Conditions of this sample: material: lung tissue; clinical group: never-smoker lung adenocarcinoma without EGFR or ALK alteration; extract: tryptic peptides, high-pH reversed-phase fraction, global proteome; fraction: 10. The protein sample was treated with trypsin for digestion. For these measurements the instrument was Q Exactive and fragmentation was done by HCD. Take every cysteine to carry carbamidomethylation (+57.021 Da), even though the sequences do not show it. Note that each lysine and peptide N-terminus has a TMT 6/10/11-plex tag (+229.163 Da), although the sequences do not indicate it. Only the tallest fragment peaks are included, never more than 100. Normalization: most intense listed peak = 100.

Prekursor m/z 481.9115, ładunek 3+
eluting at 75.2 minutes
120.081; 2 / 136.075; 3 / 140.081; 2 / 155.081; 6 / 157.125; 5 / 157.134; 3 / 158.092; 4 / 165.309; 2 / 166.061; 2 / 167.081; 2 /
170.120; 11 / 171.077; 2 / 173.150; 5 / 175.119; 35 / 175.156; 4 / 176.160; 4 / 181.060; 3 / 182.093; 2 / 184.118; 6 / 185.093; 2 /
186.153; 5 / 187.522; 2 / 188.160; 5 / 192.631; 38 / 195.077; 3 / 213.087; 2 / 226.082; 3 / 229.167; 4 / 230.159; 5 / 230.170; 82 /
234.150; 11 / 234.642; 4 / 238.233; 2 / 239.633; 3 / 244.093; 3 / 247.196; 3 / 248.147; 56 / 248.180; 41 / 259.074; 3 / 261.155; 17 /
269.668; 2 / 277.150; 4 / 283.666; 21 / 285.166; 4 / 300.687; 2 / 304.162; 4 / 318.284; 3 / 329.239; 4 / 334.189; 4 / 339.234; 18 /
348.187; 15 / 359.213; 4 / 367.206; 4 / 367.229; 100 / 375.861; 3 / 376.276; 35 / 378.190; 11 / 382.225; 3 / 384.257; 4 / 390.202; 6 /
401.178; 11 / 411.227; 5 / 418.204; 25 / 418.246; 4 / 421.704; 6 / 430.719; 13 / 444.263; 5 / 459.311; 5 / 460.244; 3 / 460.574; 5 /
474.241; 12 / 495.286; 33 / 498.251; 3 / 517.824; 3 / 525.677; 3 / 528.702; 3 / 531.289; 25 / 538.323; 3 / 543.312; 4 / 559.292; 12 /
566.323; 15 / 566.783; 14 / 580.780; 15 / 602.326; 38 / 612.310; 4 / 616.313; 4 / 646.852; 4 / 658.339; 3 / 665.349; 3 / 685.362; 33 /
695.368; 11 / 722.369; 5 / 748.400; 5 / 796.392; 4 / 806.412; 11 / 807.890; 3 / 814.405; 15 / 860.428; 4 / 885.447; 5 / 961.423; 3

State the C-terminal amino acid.
Arginine, written R.

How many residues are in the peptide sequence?
The peptide is 10 residues long.

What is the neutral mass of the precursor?
The value is 1442.713 Da, the product of (m/z − 1.00728) and 3.

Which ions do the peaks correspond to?
y1 +R (175.119) | y2 +E (304.162) | y3 +N (418.204) | y4 +L (531.289) | y5 +A (602.326) | b1 +H (367.229) | b1++ (184.118) | b2 +Q (495.286) | b2++ (248.147) | b3 +A (566.323) | b3++ (283.666) | b4 +E (695.368) | b4++ (348.187) | b5++ +M[+15.9949] (421.704) | y1-NH3 (158.092) | y3-NH3 (401.178) | y6-CH4SO (685.362) | y7-CH4SO (814.405) | y8-CH4SO (885.447) | b2-NH3++ (239.633) | a1 (339.234) | precursor++ (722.369) | internal NE-H2O (226.082) | internal NE (244.093) | cleaved tag (230.170)

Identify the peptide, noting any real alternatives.
HQAEM[+15.9949]ALNER
Confidence: 99%